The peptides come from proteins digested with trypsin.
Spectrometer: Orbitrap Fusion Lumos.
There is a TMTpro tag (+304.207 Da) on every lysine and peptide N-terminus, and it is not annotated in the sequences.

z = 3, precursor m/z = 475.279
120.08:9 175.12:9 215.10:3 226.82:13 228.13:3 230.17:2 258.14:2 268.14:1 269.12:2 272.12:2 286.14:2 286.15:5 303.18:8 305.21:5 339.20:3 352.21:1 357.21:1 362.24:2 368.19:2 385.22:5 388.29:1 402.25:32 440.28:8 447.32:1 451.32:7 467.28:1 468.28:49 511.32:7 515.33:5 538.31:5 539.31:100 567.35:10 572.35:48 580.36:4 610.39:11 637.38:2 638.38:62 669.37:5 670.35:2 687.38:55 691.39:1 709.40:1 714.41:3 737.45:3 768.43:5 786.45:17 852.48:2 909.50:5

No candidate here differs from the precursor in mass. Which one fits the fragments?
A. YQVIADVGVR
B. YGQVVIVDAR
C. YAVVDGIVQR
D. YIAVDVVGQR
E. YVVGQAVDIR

Answer: C (YAVVDGIVQR). Matched b and y ions stand at 2 for A, 2 for B, 13 for C, 3 for D and 3 for E.

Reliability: secure, 99%
Fragment ions:
  175.12 y1
  215.10 int VD
  228.13 int VQ
  272.12 int VDG
  286.15 y2-NH3
  303.18 y2
  305.21 tag ion
  385.22 y3-NH3
  402.25 y3
  440.28 a1
  468.28 b1
  511.32 a2
  515.33 y4
  539.31 b2
  572.35 y5
  610.39 a3
  638.38 b3
  669.37 y6-H2O
  670.35 y6-NH3
  687.38 y6
  737.45 b4
  768.43 y7-H2O
  786.45 y7
  852.48 b5
  909.50 b6